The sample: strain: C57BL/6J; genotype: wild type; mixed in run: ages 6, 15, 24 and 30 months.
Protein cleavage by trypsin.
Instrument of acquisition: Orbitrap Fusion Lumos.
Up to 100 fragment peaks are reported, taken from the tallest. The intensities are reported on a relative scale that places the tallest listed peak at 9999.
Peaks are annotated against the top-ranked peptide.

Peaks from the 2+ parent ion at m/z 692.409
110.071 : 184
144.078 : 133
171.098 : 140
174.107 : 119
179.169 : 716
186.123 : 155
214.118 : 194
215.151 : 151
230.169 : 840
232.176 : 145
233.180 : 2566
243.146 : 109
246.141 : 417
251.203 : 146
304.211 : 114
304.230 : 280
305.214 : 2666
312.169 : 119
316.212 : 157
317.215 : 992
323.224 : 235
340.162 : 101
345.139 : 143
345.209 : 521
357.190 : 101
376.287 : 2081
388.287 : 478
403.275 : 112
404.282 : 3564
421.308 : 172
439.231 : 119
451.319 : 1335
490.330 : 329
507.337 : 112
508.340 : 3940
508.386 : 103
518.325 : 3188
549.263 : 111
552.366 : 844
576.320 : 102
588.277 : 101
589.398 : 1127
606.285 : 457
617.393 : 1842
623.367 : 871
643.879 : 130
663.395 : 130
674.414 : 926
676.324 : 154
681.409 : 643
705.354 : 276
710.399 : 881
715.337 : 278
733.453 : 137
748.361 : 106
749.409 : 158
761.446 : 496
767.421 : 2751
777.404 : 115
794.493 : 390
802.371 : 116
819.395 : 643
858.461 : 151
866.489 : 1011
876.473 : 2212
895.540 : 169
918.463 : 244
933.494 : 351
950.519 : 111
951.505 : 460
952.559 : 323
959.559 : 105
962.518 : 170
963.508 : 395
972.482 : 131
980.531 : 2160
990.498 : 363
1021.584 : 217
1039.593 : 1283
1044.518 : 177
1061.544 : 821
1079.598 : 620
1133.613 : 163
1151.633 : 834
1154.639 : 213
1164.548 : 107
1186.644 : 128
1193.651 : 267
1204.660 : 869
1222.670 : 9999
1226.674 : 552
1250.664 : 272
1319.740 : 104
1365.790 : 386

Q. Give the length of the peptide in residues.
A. Peptide length = 8 residues.

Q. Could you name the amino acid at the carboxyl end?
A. Residue: lysine (K).

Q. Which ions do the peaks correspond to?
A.
y1+ +K(+304.21) 451.319
y2+ +G 508.340
y3+ +D 623.367
y4+ +S 710.399
y5+ +G 767.421
y6+ +V 866.489
y7+ +N 980.531
b1+ +(+304.21)-V 404.282
b2+ +N 518.325
b3+ +V 617.393
b4+ +G 674.414
b5+ +S 761.446
b6+ +D 876.473
b7+ +G 933.494
y5-H2O+ 749.409
y7-H2O+ 962.518
y7-NH3+ 963.508
b6-H2O+ 858.461
a1+ 376.287
a2+ 490.330
a3+ 589.398
a5+ 733.453
internal NV-CO 186.123
internal NV 214.118
whole tag 305.214

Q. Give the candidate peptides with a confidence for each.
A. (+304.21)-VNVGSDGK(+304.21)
Match confidence: very high, 99%

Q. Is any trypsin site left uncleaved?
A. No.

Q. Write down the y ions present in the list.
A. y1, y2, y3, y4, y5, y6 and y7.